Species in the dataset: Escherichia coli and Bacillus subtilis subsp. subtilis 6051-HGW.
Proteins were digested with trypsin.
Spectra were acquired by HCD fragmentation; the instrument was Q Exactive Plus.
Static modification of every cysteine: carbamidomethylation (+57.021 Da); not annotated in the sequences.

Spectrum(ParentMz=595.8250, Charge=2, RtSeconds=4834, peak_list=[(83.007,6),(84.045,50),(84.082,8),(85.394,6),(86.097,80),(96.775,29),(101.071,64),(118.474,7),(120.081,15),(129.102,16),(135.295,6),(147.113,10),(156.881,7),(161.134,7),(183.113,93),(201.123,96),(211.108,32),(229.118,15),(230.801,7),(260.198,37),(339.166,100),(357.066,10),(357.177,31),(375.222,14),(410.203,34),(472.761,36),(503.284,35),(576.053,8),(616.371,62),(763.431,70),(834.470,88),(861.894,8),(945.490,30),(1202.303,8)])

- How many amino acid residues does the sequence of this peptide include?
  Residue count: 10.

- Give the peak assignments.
  y1 +K 147.11
y2 +L 260.20
y3 +D 375.22
y4 +Q 503.28
y5 +L 616.37
y6 +F 763.43
y7 +A 834.47
b2 +EV 229.12
b3 +Q 357.18
y1-H2O 129.10
y8-NH3 945.49
y8-H2O 2+ 472.76
b2-H2O 211.11
b3-H2O 339.17
b4-H2O 410.20
a2 201.12
Imm-E-H2O 84.05
Imm-K-NH3 84.08
Imm-L/I 86.10
Imm-Q 101.07
Imm-F 120.08

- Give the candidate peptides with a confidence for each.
  EVQAFLQDLK
P(correct): 99%
Other contenders: none

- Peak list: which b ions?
  b2 and b3.

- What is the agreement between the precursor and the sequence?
  The theoretical m/z is 595.8244, which gives an error of +1.0 ppm.